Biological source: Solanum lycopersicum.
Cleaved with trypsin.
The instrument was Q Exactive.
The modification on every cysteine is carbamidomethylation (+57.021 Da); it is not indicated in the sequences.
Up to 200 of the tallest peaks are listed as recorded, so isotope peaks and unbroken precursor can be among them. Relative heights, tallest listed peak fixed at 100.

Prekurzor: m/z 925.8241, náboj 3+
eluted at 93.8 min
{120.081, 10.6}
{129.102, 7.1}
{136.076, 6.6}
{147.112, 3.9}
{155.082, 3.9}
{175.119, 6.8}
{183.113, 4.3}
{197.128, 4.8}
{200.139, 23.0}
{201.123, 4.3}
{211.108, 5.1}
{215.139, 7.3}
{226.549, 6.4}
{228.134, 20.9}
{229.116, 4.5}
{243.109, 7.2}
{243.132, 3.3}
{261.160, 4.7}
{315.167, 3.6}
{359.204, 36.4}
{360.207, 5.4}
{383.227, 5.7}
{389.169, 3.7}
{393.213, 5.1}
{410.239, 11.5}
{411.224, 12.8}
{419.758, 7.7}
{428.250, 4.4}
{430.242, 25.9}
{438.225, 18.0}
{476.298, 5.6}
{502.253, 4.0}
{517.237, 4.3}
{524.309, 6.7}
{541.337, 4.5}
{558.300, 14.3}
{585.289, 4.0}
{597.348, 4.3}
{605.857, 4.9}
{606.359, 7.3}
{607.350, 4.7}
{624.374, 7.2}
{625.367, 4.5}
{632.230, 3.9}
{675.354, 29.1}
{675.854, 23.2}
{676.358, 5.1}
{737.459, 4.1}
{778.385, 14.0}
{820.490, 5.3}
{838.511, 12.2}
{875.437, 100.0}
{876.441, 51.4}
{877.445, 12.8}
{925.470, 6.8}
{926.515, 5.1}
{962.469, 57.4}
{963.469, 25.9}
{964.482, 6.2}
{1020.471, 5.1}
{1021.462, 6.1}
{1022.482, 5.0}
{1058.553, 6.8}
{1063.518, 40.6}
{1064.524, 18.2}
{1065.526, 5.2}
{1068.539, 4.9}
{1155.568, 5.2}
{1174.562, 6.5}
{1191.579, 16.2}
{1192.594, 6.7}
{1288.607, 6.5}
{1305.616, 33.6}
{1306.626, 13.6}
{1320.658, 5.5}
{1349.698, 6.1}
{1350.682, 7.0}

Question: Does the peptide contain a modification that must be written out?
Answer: No, none to report.

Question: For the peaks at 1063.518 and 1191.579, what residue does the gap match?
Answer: Gap 128.061: glutamine (Q), residue mass 128.059.

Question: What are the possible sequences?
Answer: QVSLITITLSTAELNQTSPGYQAPSR, probability 99%

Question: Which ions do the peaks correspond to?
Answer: 136.08 immonium Y, 155.08 int. PG, 175.12 y1, 183.11 int. SL-H2O, 197.13 int. IT-H2O, 200.14 a2, 201.12 int. SL, 211.11 b2-NH3, 215.14 int. IT, 228.13 b2, 243.11 int. NQ, 243.13 int. EL, 315.17 b3, 359.20 y3, 360.21 y3 isotope, 389.17 int. STAE, 410.24 b4-H2O, 411.22 b4-NH3, 428.25 b4, 430.24 y4, 438.23 y8^2, 517.24 int. PGYQA, 524.31 b5-NH3, 541.34 b5, 558.30 y5, 624.37 b6-H2O, 737.46 b7-H2O, 778.39 y7, 838.51 b8-H2O, 875.44 y8, 876.44 y8 isotope, 877.45 y8 2nd isotope, 962.47 y9, 963.47 y9 isotope, 1063.52 y10, 1064.52 y10 isotope, 1065.53 y10 2nd isotope, 1191.58 y11, 1305.62 y12, 1306.63 y12 isotope

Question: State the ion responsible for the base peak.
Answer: The ion at m/z 875.437 is y8, corresponding to the last 8 residues (PGYQAPSR), charge 1+.